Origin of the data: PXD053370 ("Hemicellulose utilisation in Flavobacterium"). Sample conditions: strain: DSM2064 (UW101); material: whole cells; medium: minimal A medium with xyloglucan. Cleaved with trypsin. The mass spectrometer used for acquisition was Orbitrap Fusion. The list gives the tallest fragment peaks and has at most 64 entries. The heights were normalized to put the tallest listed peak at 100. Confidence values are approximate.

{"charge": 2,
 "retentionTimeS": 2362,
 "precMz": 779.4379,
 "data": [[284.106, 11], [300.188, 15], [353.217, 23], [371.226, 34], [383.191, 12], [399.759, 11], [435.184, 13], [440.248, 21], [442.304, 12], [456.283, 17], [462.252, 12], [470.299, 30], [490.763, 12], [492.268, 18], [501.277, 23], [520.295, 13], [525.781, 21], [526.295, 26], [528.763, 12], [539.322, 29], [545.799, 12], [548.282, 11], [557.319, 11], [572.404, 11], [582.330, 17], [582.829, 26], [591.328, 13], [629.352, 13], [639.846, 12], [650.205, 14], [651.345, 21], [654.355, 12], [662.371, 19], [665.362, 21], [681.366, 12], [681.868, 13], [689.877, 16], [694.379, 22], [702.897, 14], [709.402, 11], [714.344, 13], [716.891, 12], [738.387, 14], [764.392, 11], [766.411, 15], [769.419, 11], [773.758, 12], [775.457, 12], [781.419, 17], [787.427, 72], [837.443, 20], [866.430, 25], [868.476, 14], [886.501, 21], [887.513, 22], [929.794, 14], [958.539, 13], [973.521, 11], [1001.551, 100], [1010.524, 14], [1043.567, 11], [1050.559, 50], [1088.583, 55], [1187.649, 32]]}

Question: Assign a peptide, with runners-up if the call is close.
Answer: {"AVSIVSPELTVDLSK": "confident, 99%"}

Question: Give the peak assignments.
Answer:
353.217: b4-H2O
371.226: b4
442.304: a5
462.252: y4
470.299: b5
492.268: y9-H2O++
501.277: y9++
539.322: b6-H2O
557.319: b6
662.371: y6
694.379: y13++
775.457: y7
886.501: y8-H2O
1001.551: y9
1088.583: y10
1187.649: y11